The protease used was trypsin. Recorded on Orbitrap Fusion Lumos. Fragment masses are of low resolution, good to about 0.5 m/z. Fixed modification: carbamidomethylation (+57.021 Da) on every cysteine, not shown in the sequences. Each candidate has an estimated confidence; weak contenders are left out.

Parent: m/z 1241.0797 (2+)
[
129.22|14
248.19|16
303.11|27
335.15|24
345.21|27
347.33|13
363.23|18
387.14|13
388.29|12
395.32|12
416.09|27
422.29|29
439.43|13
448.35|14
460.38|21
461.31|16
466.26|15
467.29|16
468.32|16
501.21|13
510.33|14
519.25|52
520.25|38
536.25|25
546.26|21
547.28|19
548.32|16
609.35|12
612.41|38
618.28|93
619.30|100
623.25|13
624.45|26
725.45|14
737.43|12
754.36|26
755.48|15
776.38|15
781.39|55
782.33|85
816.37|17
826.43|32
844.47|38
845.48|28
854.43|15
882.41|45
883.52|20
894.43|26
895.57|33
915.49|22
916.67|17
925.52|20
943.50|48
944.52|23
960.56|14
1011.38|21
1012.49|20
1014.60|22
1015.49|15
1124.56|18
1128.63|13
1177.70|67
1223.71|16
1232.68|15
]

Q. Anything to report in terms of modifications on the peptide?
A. Yes, report dioxidation on W19.

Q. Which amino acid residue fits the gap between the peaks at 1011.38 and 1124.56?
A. A difference of 113.18 is observed; it matches leucine or isoleucine (L/I), residue mass 113.08.

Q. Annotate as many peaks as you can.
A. 519.25 y(5)-NH3; 943.50 b(10); 882.41 y(8); 844.47 b(9); 826.43 b(9)-H2O; 422.29 y(4); 345.21 b(4)-H2O; 754.36 y(6); 536.25 y(5); 335.15 y(3) or a(4); 944.52 b(10) M+1; 915.49 a(10); 1014.60 b(11); 1011.38 y(9); 883.52 y(8) M+1; 925.52 b(10)-H2O; 363.23 b(4); 1124.56 y(10); 816.37 a(9); 248.19 y(2) or a(3); 1015.49 b(11) M+1; 755.48 y(6) M+1; 129.22 y(1)-H2O; 448.35 a(5)

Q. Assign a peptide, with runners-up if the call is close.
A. {"FGASISGSHVAIDDIEGAW[Dioxidation]NSSTK": 0.90}

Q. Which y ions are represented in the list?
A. y4, y5, y6, y8, y9 and y10.